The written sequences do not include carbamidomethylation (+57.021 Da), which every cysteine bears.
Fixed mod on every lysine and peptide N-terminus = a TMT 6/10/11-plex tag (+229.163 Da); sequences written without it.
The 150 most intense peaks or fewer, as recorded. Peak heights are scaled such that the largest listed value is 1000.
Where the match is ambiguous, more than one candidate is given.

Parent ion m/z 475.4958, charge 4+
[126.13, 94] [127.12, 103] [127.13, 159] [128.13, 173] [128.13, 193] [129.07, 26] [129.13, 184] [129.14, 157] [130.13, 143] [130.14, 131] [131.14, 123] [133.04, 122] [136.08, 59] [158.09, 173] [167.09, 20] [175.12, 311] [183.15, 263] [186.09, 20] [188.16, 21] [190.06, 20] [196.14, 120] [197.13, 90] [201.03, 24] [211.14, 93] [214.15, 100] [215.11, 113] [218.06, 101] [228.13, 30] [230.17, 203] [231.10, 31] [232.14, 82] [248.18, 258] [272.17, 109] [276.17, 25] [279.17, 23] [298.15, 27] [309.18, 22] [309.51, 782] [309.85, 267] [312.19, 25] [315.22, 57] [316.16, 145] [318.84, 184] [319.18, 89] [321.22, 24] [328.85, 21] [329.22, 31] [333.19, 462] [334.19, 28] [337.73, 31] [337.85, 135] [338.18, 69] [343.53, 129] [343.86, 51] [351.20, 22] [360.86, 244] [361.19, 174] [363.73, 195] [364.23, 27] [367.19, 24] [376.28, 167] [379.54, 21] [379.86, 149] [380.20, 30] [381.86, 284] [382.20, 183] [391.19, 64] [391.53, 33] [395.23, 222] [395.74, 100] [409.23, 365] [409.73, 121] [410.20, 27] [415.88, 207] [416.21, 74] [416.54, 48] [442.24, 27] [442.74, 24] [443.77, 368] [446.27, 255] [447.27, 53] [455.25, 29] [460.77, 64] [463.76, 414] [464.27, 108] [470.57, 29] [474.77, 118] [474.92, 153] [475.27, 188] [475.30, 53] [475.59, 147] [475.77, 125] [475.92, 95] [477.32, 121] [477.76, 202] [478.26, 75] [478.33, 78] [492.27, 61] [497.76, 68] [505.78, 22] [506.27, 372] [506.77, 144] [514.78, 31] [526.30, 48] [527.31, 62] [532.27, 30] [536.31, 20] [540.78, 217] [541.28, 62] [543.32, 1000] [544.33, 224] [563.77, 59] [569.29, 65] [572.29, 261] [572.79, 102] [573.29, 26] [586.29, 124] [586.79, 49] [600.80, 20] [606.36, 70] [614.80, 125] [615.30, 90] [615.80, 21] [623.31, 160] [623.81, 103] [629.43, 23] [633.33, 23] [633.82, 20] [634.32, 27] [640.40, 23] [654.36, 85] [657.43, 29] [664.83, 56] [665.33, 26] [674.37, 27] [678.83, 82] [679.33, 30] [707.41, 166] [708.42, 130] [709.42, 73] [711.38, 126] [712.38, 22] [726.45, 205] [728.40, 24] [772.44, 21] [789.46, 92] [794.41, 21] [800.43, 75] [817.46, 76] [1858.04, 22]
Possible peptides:
1. RGTLCHGCGQPITGR	near certain
Theoretical neutral mass: 1897.9566 Da
Precursor mass error: -1.3 ppm
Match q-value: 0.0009
Taxon: Homo sapiens
Precursor neutral mass: 1897.954 Da
Residues the ladder does not order: R1-L4
Peak identities: y5 = 543.32, y3 = 333.19, b7²⁺ = 506.27, b5²⁺ = 409.23, y1 = 175.12, internal-PI-CO = 183.15, y4 = 446.27, y5 M+1 = 544.33, whole tag = 230.17, b6²⁺ = 477.76, tag reporter = 128.13, tag reporter = 129.13, b6³⁺ = 318.84, tag reporter = 128.13, y1-NH3 = 158.09, tag reporter = 127.13, tag reporter = 129.14, y3-NH3 = 316.16, b7²⁺ M+1 = 506.77, tag reporter = 130.13, b7³⁺ = 337.85, tag reporter = 130.14, y7-NH3 = 711.38, b9²⁺ = 614.80, b8²⁺ = 586.29, tag reporter = 131.14, immonium C(cam) = 133.04, b5²⁺ M+1 = 409.73, y2-NH3 = 215.11, y5²⁺ = 272.17, tag reporter = 127.12, internal-GC = 218.06, tag reporter = 126.13, internal-PI = 211.14, a5 = 789.46, b9²⁺ M+1 = 615.30, b6³⁺ M+1 = 319.18, y6-NH3 = 654.36, b10²⁺ = 678.83, y2 = 232.14, b5 = 817.46, b5-NH3 = 800.43, b6²⁺ M+1 = 478.26, b7³⁺ M+1 = 338.18, b7-NH3²⁺ = 497.76, b8³⁺ = 391.19, b3-NH3 = 527.31, y4 M+1 = 447.27, b8²⁺ M+1 = 586.79, y5-NH3 = 526.30, b8³⁺ M+1 = 391.53, b4²⁺ = 329.22, b10²⁺ M+1 = 679.33, b4 = 657.43, y3 M+1 = 334.19, b9³⁺ = 410.20, internal-PIT = 312.19, y7 = 728.40, a4 = 629.43, b4-NH3 = 640.40, y7-NH3 M+1 = 712.38, b9²⁺ M+2 = 615.80, internal-GQ = 186.09, internal-GC-CO = 190.06

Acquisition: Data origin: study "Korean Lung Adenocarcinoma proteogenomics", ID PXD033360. Source organism: Homo sapiens. The sample: material: lung tissue; clinical group: never-smoker lung adenocarcinoma without EGFR or ALK alteration; extract: tryptic peptides, high-pH reversed-phase fraction, global proteome; fraction: 12. Enzymatic digestion was performed using trypsin. Spectra were acquired by HCD fragmentation; the instrument was Q Exactive.